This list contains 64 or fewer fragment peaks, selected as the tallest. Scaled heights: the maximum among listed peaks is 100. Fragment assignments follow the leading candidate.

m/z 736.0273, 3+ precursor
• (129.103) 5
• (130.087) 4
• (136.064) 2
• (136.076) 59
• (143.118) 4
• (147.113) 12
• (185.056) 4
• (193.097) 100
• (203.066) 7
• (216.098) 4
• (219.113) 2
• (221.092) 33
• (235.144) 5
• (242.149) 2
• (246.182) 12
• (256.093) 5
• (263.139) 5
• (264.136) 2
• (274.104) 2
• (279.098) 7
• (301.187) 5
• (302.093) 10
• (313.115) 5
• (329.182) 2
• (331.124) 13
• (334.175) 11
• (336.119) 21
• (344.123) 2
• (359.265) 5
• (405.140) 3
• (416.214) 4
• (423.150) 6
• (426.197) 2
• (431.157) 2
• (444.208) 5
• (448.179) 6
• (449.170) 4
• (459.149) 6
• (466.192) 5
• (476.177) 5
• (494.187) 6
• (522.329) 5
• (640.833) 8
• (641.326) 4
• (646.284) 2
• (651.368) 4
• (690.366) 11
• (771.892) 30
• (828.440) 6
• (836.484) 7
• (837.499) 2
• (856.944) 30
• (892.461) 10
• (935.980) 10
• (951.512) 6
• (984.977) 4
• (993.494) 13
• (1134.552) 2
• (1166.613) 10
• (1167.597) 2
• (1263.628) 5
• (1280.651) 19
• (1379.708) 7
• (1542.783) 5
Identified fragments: 147.113 = y1; 246.182 = y2; 359.265 = y3; 522.329 = y4; 651.368 = y5; 836.484 = y7; 951.512 = y8; 1166.613 = y10; 1280.651 = y11; 640.833 = y11(2+); 1379.708 = y12; 690.366 = y12(2+); 1542.783 = y13; 771.892 = y13(2+); 828.440 = y14(2+); 856.944 = y15(2+); 892.461 = y16(2+); 935.980 = y17(2+); 993.494 = y18(2+); 221.092 = b2; 336.119 = b3; 423.150 = b4; 494.187 = b5; 129.103 = y1-H2O; 130.087 = y1-NH3; 1263.628 = y11-NH3; 984.977 = y18-NH3(2+); 405.140 = b4-H2O; 476.177 = b5-H2O; 646.284 = b7-H2O; 193.097 = a2; 466.192 = a5; 185.056 = int DS-H2O; 203.066 = int DS; 216.098 = int SQ; 235.144 = int YV-CO; 242.149 = int AGI; 256.093 = int DSA-H2O; 263.139 = int YV; 274.104 = int DSA; 279.098 = int YD; 313.115 = int SQD-H2O; 329.182 = int SAGI; 331.124 = int SQD; 334.175 = int GIY; 136.076 = immonium Y
ID: GYDSAGIYVNSQDGKEYLVK - high
Mods: none | Molecular formula: C98H148N24O34 | Calculated monoisotopic mass: 2205.0590 Da | Precursor error: +0.5 ppm | Explained intensity: 89% | Bonds covered: 16 of 19 | From protein: Glutamine--fructose-6-phosphate aminotransferase [isomerizing] (glmS, A0A3S6QRI9) | Location: 28-47 | Species: Liquorilactobacillus hordei | Measured neutral mass: 2205.060 Da

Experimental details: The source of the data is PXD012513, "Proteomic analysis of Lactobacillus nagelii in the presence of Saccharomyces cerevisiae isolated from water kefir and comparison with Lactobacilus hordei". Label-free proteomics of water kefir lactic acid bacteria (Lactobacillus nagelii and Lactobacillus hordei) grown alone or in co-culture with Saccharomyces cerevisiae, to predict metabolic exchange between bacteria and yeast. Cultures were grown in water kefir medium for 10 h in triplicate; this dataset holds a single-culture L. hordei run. Sample conditions: organism: Liquorilactobacillus hordei; strain: TMW 1.1822; material: whole culture cells; treatment: none (single culture); time: 10 hour; medium: water kefir medium. The proteins were cleaved with trypsin. For these measurements the instrument was Q Exactive HF and fragmentation was done by HCD.